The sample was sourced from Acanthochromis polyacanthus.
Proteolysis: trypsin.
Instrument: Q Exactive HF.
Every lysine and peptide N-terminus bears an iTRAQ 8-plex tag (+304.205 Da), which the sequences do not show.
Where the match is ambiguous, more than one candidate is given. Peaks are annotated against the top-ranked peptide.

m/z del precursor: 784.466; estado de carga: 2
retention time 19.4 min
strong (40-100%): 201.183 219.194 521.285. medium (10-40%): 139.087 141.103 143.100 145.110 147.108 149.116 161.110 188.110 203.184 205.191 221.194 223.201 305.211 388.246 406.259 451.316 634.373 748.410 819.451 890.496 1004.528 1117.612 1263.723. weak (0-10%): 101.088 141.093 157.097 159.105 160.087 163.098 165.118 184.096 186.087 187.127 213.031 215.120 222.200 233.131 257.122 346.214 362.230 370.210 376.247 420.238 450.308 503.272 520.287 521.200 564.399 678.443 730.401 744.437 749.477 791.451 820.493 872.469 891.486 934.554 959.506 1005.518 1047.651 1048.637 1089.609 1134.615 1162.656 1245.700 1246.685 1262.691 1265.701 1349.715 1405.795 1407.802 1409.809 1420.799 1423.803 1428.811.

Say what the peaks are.
451.316 -> y1 +K | 564.399 -> y2 +L | 678.443 -> y3 +N | 749.477 -> y4 +A | 934.554 -> y6 +NA | 1047.651 -> y7 +L | 1162.656 -> y8 +D | 406.259 -> b1 +T | 521.285 -> b2 +D | 634.373 -> b3 +L | 748.410 -> b4 +N | 819.451 -> b5 +A | 890.496 -> b6 +A | 1004.528 -> b7 +N | 1117.612 -> b8 +L | 503.272 -> b2-H2O | 730.401 -> b4-H2O | 872.469 -> b6-H2O | 791.451 -> a5 | 257.122 -> NAA internal | 370.210 -> LNAA internal | 305.211 -> intact tag

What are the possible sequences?
* TDLNAANLK (prob. 99%)

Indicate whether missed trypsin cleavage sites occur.
Zero.